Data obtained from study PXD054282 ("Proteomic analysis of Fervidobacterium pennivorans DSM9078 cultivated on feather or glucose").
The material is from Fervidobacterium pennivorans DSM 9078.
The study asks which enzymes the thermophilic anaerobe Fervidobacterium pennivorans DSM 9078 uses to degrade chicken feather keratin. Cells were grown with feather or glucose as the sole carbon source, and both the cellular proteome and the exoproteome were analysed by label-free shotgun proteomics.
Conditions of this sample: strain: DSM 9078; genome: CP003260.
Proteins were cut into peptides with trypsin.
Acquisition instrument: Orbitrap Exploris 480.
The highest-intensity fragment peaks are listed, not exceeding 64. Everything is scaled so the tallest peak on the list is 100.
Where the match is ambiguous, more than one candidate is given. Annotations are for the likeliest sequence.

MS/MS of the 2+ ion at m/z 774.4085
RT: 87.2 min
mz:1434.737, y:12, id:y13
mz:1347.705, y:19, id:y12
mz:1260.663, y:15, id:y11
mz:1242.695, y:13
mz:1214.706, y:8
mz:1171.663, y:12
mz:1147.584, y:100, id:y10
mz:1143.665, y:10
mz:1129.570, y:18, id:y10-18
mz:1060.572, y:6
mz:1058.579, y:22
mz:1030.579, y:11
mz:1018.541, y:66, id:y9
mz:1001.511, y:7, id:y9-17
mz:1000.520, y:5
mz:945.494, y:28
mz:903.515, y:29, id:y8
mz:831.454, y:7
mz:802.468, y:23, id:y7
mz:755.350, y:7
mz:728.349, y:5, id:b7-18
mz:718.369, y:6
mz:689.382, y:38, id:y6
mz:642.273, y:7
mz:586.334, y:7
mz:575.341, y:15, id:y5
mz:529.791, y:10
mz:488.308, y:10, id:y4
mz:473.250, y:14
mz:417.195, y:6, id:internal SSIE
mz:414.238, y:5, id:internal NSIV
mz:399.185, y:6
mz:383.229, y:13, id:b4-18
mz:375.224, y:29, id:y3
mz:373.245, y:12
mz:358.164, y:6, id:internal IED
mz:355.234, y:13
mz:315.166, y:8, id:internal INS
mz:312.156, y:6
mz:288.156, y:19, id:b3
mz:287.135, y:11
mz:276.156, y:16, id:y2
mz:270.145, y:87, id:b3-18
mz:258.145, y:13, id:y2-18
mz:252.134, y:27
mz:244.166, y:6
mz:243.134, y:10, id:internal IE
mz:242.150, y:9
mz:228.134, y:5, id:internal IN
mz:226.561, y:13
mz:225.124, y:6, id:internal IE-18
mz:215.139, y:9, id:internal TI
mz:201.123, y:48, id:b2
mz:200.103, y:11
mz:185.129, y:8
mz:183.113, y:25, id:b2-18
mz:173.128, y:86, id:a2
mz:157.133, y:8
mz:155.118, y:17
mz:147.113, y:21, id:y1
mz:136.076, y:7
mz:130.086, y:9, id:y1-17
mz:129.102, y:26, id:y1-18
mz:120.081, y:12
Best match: LSSIEDTINSIVEK
Confidence: very strong
Modified residues: none | Monoisotopic mass: 1546.8090 Da | Precursor error: -4.2 ppm | Intensity explained: 70% | Bonds covered: 13 of 13 | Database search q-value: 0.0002 | Protein: S-layer protein (Ferpe_0956, H9UC23) | Position in protein: 424-437 | Species: Fervidobacterium pennivorans | Measured neutral mass: 1546.802 Da | Order taken from the database: none